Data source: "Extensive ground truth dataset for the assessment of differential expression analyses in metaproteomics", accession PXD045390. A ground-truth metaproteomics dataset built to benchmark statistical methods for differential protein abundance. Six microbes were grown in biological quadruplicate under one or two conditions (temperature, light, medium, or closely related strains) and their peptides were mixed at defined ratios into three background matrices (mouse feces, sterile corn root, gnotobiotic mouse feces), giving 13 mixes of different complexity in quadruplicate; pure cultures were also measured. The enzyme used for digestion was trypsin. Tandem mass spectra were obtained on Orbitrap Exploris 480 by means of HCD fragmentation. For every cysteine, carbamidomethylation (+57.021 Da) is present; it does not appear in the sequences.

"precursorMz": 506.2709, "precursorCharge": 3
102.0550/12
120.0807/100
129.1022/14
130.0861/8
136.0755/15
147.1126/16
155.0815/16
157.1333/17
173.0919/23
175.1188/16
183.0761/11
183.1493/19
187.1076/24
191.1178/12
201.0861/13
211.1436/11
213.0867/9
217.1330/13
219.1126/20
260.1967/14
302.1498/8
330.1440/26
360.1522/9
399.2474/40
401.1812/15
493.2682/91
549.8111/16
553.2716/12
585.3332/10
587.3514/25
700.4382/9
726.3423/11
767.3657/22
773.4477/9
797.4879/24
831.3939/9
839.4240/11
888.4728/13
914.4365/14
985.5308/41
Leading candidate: EAFAIPDLDREIK (firm)
PTMs: none; Formula: C68H109N17O22; Mass error: -1.6 ppm; Bond coverage: 8 of 12; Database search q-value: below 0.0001; Measured neutral mass: 1515.791 Da; Residues whose order the peaks leave open: E1-A2, L8-E11
Assigned peaks:
imm(F): 120.0807
y8^2: 493.2682
y8: 985.5308
b3-H2O: 330.1440
a2: 173.0919
int AF: 219.1126
int IP-CO: 183.1493
y9^2: 549.8111
y1: 147.1126
b4-H2O: 401.1812
y1-H2O: 129.1022
y2: 260.1967
b2: 201.0861
y7: 888.4728
a1: 102.0550
int AF-CO: 191.1178
b7-H2O: 726.3423
int IP: 211.1436
b8-H2O: 839.4240
b2-H2O: 183.0761
y10^2: 585.3332
y6: 773.4477
int PD: 213.0867
y1-NH3: 130.0861